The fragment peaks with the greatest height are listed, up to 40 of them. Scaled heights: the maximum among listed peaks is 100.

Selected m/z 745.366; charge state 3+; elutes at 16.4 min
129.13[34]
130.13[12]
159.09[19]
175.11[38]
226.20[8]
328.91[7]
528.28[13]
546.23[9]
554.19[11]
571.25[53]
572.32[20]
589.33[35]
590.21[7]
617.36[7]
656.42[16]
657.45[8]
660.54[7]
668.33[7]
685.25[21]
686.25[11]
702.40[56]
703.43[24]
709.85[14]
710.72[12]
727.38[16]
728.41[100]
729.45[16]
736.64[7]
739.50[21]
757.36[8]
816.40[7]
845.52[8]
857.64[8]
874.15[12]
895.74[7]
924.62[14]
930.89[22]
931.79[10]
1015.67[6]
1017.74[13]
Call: EAWTDGRQSTESETPAKNVK (confidence 0.90)
Elemental formula: C93H148N28O36
Calculated monoisotopic mass: 2233.0611 Da
Bond coverage: 6 of 19
Precursor neutral mass: 2233.076 Da
Peak labels:
656.42,y6+
328.91,y6++
757.36,y7+
709.85,y13++
924.62,y17++
1017.74,y18++
702.40,y19+++
129.13,y1-H2O+
874.15,y16++ or b16++
159.09,immonium W
657.45,y6+ isotope

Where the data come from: The material is from Sus scrofa domesticus. Conditions of this sample: strain: Duroc; material: seminal plasma extracellular vesicles; method: nano-LC C18, Orbitrap Fusion Lumos, positive mode, data-dependent acquisition. Cleavage enzyme: trypsin. Fragmented by HCD. Low-resolution MS/MS; allow 0.5 m/z on fragment masses.